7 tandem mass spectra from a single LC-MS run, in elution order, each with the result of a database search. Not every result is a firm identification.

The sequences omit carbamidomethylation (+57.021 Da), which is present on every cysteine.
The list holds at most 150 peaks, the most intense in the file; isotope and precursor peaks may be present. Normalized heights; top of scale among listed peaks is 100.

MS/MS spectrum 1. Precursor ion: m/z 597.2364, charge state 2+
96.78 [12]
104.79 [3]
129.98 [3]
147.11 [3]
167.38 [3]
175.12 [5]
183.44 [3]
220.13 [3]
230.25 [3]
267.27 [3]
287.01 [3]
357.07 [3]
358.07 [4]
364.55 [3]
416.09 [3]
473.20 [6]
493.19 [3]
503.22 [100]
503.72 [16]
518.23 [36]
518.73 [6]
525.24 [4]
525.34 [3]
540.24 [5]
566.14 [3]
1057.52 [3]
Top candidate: not identified

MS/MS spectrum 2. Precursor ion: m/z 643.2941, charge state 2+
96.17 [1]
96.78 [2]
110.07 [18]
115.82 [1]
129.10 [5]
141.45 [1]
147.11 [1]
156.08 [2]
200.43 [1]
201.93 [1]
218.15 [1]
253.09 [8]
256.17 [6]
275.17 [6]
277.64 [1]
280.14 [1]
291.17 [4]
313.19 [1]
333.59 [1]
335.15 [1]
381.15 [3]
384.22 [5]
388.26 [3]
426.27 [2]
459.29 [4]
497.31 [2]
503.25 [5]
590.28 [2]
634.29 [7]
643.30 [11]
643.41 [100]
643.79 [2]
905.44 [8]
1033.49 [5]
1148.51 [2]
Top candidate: no peptide assigned

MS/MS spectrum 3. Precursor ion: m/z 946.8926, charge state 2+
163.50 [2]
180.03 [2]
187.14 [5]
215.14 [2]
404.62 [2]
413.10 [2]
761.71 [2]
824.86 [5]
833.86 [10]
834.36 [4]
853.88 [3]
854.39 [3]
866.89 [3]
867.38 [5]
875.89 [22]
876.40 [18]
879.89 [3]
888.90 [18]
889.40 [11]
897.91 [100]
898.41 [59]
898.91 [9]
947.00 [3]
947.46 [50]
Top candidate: no peptide assigned

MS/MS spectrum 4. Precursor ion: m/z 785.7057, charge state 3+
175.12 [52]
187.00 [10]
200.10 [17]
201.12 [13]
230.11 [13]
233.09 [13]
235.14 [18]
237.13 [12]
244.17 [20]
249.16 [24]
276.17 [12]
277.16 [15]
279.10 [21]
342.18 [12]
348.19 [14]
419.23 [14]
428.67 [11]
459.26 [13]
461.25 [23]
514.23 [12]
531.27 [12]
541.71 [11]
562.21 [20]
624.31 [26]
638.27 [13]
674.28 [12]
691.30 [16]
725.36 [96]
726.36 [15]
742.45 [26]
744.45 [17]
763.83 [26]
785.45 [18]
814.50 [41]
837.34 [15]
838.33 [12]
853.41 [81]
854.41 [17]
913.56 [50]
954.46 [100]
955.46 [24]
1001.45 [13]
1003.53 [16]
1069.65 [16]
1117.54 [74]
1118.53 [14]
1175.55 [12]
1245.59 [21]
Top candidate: no reliable match
Several fragments fit a peptide of similar m/z: YDANNIYLAAQYTQTYNATR (3+, m/z 785.37): 175.12: y1; 276.17: y2; 279.10: b2; 461.25: y4; 624.31: y5; 691.30: b6; 725.36: y6; 954.46: y8; 1245.59: y10

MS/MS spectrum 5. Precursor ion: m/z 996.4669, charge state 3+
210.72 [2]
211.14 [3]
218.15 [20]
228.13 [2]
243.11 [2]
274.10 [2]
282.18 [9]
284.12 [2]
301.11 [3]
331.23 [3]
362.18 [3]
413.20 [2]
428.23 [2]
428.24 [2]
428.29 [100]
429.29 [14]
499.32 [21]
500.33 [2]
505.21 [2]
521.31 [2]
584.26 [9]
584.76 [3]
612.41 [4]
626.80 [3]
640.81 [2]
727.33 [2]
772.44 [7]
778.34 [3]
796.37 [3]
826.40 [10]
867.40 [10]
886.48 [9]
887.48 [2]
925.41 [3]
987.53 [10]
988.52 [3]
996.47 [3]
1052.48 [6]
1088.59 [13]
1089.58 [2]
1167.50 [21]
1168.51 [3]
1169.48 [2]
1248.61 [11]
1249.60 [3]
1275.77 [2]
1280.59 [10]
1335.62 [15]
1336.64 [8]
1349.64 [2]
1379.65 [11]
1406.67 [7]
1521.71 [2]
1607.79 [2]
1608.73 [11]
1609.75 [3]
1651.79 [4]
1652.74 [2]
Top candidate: unassigned

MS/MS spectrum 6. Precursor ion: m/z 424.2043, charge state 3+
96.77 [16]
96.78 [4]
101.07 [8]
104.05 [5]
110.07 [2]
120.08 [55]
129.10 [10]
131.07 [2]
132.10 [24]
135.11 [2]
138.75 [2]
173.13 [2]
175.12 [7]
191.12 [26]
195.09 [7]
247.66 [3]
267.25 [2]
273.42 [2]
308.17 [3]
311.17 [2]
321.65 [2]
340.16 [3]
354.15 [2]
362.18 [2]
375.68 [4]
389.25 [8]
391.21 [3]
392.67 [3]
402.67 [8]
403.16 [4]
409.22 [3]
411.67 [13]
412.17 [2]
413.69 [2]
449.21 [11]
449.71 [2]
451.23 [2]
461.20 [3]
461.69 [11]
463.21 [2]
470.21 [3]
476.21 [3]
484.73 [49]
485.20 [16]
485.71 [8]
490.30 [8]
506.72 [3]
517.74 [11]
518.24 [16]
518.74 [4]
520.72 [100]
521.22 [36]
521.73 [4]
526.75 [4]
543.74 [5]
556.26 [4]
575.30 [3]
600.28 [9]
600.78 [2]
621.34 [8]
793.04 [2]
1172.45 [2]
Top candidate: no peptide assigned

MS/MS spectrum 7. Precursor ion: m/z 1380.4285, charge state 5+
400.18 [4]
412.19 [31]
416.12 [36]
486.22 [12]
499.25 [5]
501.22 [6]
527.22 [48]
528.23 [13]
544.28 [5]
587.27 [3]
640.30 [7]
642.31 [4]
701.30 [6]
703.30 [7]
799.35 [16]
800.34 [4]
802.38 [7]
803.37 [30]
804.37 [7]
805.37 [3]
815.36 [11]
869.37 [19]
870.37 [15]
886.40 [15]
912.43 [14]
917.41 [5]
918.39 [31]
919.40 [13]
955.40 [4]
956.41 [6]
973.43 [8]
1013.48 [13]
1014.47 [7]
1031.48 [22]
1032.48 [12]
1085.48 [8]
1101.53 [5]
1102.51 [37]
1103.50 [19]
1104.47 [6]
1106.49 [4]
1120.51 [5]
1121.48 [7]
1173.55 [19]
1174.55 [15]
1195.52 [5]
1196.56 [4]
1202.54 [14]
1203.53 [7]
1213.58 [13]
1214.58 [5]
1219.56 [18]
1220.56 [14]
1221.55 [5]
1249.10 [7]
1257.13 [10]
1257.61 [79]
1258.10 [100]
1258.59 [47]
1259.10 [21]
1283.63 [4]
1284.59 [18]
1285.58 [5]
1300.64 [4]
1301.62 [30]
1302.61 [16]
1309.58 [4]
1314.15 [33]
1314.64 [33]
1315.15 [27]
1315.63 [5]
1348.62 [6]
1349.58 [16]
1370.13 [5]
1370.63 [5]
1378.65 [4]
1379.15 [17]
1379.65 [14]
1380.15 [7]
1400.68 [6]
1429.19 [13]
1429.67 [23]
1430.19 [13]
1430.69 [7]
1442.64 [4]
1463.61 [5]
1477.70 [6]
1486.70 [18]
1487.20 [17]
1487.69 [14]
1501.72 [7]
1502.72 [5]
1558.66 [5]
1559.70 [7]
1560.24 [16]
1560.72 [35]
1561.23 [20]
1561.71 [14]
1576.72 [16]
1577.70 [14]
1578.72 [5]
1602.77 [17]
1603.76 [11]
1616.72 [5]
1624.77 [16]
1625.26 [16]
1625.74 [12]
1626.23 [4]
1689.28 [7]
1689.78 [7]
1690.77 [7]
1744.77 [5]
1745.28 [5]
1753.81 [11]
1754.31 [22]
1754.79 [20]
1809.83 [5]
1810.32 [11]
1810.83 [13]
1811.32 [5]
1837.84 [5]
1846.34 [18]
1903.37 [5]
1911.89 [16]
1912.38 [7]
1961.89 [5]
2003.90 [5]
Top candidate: unidentified

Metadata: Species listed for the study: Escherichia coli and Bacillus subtilis subsp. subtilis 6051-HGW. Cell pellets lysed in SDS/DTT buffer at 95 °C, FASP tryptic digestion; 400-800 ng peptides on C18 precolumn and 50 cm PepMap C18 column, 140 min gradient, Q Exactive Plus, MS1 resolution 70,000, data-dependent MS/MS. Experimental condition: strain: K12; material: cells; medium: M9 minimal medium with glucose; treatment: glucose-2-13C labeling; dose: 0% 13C2 glucose (natural abundance). Digestion was done with trypsin. Acquisition details: instrument Q Exactive Plus, fragmentation HCD.